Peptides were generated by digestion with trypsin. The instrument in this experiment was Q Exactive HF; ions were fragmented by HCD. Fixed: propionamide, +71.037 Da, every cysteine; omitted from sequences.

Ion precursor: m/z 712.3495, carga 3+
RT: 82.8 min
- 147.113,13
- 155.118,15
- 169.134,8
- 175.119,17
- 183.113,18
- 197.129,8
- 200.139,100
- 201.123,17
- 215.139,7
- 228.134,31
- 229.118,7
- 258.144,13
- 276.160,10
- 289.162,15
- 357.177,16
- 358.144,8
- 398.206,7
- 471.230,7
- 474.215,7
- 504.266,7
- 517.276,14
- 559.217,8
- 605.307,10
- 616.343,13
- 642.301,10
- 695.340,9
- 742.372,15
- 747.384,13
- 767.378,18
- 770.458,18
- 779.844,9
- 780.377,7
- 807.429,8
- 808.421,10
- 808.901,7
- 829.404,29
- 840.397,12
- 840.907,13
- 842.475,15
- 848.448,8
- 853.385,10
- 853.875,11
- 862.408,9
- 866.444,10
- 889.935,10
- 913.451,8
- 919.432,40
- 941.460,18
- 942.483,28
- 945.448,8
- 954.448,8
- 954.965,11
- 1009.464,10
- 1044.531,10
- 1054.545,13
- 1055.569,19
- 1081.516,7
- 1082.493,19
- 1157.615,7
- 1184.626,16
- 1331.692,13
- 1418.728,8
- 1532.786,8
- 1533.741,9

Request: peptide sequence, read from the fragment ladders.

At charge 3+, a precursor m/z of 712.3495 gives a neutral mass of 2134.027 Da.

y fragments, read from the C-terminus, starting with one water and one proton (19.018):
y1 147.113: +128.095 = K
y2 276.160: +129.047 = E
y4 504.266: +228.106 = a gap that could be D + L/I, or E + V, or M + P
y5 605.307: +101.041 = T
y6 742.372: +137.065 = H
y7 829.404: +87.032 = S
y8 942.483: +113.079 = L/I
y9 1055.569: +113.086 = L/I
y10 1184.626: +129.057 = E
y11 1331.692: +147.066 = F
y12 1418.728: +87.036 = S
y13 1532.786: +114.058 = N
MH+ minus the last y ion: 602.25 = an unresolved gap

Take a proton (1.007) as the start and read the b series from the N-terminus:
b2 228.134: +227.127 = a gap that could be A + R, or L/I + N, or Q + V
b3 357.177: +129.043 = E

Given the precursor mass, the b ion at 357.177 and the y ion at 1532.786 break bonds that are 246.08 apart: a gap that could be D + M

These singly charged ions give only part of the sequence: (227.127 Da)E(246.08 Da)NSFELLSHT(228.106 Da)EK. Each L may be isoleucine.

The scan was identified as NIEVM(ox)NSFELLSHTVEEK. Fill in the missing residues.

NI weighs 227.127, for the gap of 227.127.
VM(ox) weighs 246.104, for the gap of 246.08.
VE weighs 228.111, for the gap of 228.106.
Whole peptide: calculated 2134.025 Da, measured 2134.027.

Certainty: 99%
Interpreted peaks: 147.11 (y1+), 183.11 (int(LS-H2O)), 200.14 (a2+), 201.12 (int(LS)), 228.13 (b2+), 229.12 (int(EV)), 258.14 (y2-H2O+), 276.16 (y2+), 357.18 (b3+), 504.27 (y4+), 605.31 (y5+), 742.37 (y6+), 829.40 (y7+), 840.40 (y14++), 889.94 (y15++), 942.48 (y8+), 945.45 (y16-H2O++), 954.45 (y16++), 1055.57 (y9+), 1184.63 (y10+), 1331.69 (y11+), 1418.73 (y12+), 1532.79 (y13+)